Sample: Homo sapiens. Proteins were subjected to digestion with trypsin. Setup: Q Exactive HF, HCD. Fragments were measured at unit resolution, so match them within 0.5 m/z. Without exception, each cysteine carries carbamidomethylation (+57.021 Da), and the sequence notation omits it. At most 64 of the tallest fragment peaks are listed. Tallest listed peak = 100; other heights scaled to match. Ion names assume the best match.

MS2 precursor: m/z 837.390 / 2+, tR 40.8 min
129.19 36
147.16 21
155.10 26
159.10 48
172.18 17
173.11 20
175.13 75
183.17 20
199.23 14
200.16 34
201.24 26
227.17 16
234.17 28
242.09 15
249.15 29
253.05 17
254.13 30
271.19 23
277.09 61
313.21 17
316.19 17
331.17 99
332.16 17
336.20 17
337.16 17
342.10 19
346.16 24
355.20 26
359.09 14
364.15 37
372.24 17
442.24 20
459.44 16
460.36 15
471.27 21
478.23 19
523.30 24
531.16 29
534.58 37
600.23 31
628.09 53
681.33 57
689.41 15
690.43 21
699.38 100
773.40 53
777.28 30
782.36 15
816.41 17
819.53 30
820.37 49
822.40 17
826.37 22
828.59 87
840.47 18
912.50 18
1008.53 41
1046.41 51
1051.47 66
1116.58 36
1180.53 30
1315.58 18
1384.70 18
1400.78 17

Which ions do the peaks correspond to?
147.16: y1 +K
234.17: y2 +S
331.17: y3 +P
531.16: y5 +AE
816.41: y8 +GLD
523.30: y10++ +ND
1116.58: y11 +A
773.40: y15++
200.16: b2 +QA
271.19: b3 +A
372.24: b4 +T
129.19: y1-H2O
313.21: y3-H2O
442.24: y4-H2O
183.17: b2-NH3
253.05: b3-H2O
254.13: b3-NH3
355.20: b4-NH3
840.47: b8-H2O
172.18: a2
1315.58: a13
828.59: precursor-H2O++
159.10: W immonium

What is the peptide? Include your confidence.
1. QAATWANDGLDAEPSK	99%